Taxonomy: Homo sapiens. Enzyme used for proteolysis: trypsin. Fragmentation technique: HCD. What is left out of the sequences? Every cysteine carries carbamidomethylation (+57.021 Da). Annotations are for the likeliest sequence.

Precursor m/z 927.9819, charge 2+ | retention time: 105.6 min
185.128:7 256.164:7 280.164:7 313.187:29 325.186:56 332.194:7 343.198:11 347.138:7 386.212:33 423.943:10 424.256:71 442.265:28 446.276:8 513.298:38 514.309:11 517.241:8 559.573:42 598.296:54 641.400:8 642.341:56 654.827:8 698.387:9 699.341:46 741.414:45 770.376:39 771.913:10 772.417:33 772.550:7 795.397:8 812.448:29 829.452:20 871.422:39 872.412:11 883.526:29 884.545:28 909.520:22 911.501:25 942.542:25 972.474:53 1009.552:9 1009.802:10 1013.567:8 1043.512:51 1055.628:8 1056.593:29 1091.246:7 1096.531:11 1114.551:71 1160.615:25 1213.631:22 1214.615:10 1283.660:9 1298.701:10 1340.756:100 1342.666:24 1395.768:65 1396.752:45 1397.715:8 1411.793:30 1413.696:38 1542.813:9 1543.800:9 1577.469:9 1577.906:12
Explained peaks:
y4	386.212
y6 +PD	598.296
y7 +T	699.341
y8 +A	770.376
y9 +T	871.422
y10 +T	972.474
y11 +A	1043.512
y12 +A	1114.551
y13 +V	1213.631
y14 +E	1342.666
y15 +A	1413.696
b2 +[Carbamyl]-VL	256.164
b3 +S	343.198
b4 +V	442.265
b5 +A	513.298
b6 +E	642.341
b7 +V	741.414
b8 +A	812.448
y12-H2O	1096.531
b3-H2O	325.186
b4-H2O	424.256
Likeliest peptide: [Carbamyl]-VLSVAEVAATTATPDGGPR, 0.99
Molecular formula: C78H131N23O29; Error: +0.5 ppm; Bonds covered: 13 of 18; Species: Homo sapiens; Stretches of unproven order: V1-L2, P14-D15, G16-R19
Further peaks fit a co-eluting peptide: ALQFPDQLLGDAVAVAAR/2 at m/z 928.01, with b2 185.128, b3 313.187, y9 829.452, y10 942.542, y13 1298.701